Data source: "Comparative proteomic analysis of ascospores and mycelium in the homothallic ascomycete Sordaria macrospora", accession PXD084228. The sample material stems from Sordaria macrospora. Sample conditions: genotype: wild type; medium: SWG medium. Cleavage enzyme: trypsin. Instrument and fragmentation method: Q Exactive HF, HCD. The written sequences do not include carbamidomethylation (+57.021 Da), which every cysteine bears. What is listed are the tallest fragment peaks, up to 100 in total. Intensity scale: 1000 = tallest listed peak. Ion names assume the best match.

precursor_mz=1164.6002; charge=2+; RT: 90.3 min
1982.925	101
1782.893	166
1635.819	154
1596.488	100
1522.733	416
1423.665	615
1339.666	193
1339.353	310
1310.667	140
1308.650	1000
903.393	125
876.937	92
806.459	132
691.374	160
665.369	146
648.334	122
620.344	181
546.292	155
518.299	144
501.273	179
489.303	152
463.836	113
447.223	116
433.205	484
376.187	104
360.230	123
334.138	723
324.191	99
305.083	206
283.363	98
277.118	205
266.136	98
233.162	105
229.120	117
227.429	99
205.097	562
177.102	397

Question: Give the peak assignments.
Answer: y11 at 1308.650, b3 at 334.138, y12 at 1423.665, b2 at 205.097, b4 at 433.205, y13 at 1522.733, a2 at 177.102, int. FE at 277.118, y5 at 620.344, y15 at 1782.893, y6 at 691.374, b5 at 546.292, y14 at 1635.819, y4 at 489.303, a5 at 518.299, b7 at 806.459, int. VLF at 360.230, int. EV at 229.120, int. FEV at 376.187

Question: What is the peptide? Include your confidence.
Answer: GFEVLFLVDPIDEYAMTQLK
Est. probability: 99%

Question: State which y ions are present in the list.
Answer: y4, y5, y6, y11, y12, y13, y14 and y15.